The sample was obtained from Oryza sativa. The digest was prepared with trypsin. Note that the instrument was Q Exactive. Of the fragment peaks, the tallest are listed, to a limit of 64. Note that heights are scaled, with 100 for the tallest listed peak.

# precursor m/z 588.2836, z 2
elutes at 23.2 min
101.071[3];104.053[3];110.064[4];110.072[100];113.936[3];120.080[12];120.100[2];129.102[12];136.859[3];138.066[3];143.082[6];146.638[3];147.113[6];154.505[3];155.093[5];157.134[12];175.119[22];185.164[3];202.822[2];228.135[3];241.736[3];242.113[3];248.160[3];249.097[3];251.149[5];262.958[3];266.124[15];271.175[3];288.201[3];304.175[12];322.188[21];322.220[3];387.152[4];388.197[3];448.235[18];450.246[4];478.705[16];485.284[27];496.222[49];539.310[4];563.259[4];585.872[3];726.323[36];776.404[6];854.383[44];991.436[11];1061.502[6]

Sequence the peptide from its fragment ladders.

Precursor m/z 588.2836 at 2+ works out to 1174.553 Da neutral mass.

y series, C-terminal residue first, counted from water plus a proton (19.018):
y1 175.119: +156.101 = R
y2 288.201: +113.082 = L/I
y3 448.235: +160.034 = C(+57.02)
y4 563.259: +115.024 = D
y5 726.323: +163.064 = Y
y6 854.383: +128.060 = Q
y7 991.436: +137.053 = H
From the final y ion to the full peptide (MH+): 184.12 = a gap that may be A + L/I (this step gives no order)

b series, reading in from the N-terminus, initial value a proton (1.007):
b? 322.188: +321.181 = a gap, left open
b? 450.246: +128.058 = Q

Partial sequence: [184.12]HQYDC(cam)LR. L is written for L/I.

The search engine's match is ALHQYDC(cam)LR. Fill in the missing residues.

AL weighs 184.121, for the gap of 184.12.
The whole peptide comes to 1174.555 Da, against 1174.553 measured.

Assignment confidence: 0.99
Assigned peaks: Imm-Q = 101.071; Imm-H = 110.072; a2 = 157.134; y1 = 175.119; internal LH = 251.149; internal HQ = 266.124; y2-NH3 = 271.175; y2 = 288.201; b3-H2O = 304.175; b3 = 322.188; y3 = 448.235; b4 = 450.246; y7 2+ = 496.222; y4 = 563.259; y5 = 726.323; y6 = 854.383; y7 = 991.436